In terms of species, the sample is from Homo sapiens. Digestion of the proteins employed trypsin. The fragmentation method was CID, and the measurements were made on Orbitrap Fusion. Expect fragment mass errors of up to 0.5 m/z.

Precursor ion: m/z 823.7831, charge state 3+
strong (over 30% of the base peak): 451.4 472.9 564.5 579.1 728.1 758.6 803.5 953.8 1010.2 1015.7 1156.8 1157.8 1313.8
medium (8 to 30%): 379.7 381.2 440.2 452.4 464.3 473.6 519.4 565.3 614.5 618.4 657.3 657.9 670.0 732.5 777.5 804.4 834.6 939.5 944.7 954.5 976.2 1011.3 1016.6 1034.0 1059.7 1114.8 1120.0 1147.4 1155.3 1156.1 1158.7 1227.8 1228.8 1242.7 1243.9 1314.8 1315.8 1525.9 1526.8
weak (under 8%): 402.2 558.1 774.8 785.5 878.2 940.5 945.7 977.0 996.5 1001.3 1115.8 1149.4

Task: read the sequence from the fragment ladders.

With m/z 823.7831 and charge 3+, the precursor has a neutral mass of 2468.327 Da.

y ladder, read from the C-terminal end, beginning with water plus a proton (19.018):
y1 451.4: +432.4 = K(+304.21)
y2 564.5: +113.1 = L/I
y3 758.6: +194.1 = H(+57.02)
y5 1059.7: +301.1 = maybe D + W; order not shown
y6 1156.8: +97.1 = P
y7 1227.8: +71.0 = A
Remainder from the last y ion to MH+: 1241.5 = residues not identified by this step

With a proton (1.007) as the starting point, the b ladder from the N-terminus reads:
b2 519.4: +518.4 = maybe D + V, or L/I + T, after taking off the terminal +304.21; order not shown
b4 732.5: +213.1 = maybe G + R, or N + V; order not shown
b5 803.5: +71.0 = A
b7 1015.7: +212.2 = maybe D + P, or L/I + V; order not shown
b8 1114.8: +99.1 = V
b9 1242.7: +127.9 = Q
b10 1313.8: +71.1 = A
b12 1525.9: +212.1 = maybe D + P, or L/I + V; order not shown

The complement of y 1059.7 lies 115.3 from b 1525.9: D
The complement of y 758.6 lies 185.8 from b 1525.9: W

What the steps support is {518.4}{213.1}A{212.2}VQAPDWH(cam)LK(tmtpro); they leave the rest open. L is written for L/I.

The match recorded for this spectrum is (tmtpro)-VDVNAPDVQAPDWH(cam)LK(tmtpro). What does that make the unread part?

518.4: (tmtpro)-VD, 518.303 by calculation
213.1: VN, 213.111 by calculation
212.2: PD, 212.080 by calculation
The whole peptide comes to 2468.331 Da, against 2468.327 measured.

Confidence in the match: 90%
Peak identities: 451.4 is y1, 564.5 is y2, 758.6 is y3, 379.7 is y3++, 472.9 is y4++, 1059.7 is y5, 1156.8 is y6, 579.1 is y6++, 1227.8 is y7, 614.5 is y7++, 728.1 is y9++, 976.2 is y14++, 1034.0 is y15++, 519.4 is b2, 732.5 is b4, 803.5 is b5, 402.2 is b5++, 1015.7 is b7, 1114.8 is b8, 558.1 is b8++, 1242.7 is b9, 1313.8 is b10, 657.3 is b10++, 1525.9 is b12, 953.8 is b14++, 1010.2 is b15++, 1001.3 is b15-H2O++, 618.4 is b3 or y13+++, 944.7 is y4 or b14-H2O++, 452.4 is y1 13C, 565.3 is y2 13C, 804.4 is b5 13C, 1016.6 is b7 13C, 1115.8 is b8 13C, 1157.8 is y6 13C, 1243.9 is b9 13C, 1314.8 is b10 13C, 1526.8 is b12 13C